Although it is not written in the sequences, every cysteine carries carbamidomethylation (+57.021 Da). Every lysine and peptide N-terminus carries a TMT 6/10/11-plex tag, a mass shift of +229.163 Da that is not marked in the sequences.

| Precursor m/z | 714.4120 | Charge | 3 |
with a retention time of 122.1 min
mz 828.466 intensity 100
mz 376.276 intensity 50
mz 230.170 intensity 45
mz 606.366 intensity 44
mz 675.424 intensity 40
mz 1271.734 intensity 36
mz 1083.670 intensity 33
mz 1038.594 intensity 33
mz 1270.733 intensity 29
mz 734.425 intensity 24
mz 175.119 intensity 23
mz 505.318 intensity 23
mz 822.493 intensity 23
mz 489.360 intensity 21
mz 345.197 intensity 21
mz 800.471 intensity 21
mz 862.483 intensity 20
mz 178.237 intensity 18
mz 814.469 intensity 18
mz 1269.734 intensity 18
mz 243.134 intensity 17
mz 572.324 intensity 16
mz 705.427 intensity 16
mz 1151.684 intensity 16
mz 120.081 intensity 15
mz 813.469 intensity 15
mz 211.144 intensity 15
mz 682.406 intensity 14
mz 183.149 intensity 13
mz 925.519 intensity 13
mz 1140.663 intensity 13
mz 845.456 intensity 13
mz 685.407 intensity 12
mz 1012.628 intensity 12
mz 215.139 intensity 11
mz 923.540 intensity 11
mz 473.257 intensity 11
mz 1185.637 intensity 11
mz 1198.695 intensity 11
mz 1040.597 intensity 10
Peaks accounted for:
230.170	cleaved tag
376.276	y1
505.318	y2
606.366	y3
734.425	y4
800.471	a5
828.466	b5
845.456	y5-NH3
862.483	y5
925.519	b6
1038.594	b7
1151.684	b8
1198.695	y8-H2O
Suggested sequence: LEENLPILQQQTEK (99%)
Monoisotopic mass: 2140.2145 Da; Precursor mass error: -0.2 ppm; Share of listed intensity explained: 45%; Bond coverage: 9 of 13; Protein match: Perilipin (PLIN3, A0ABI8AS21); Protein positions: 109-122; Neutral mass: 2140.214 Da

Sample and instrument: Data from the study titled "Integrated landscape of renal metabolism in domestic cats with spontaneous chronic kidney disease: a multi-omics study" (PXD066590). Sample from Felis catus. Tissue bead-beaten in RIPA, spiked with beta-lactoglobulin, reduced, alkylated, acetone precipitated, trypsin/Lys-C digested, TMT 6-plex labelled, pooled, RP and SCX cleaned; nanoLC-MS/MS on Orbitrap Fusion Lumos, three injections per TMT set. Sample details: material: kidney medulla. Proteolytic enzyme: trypsin. The instrument used was Orbitrap Fusion Lumos.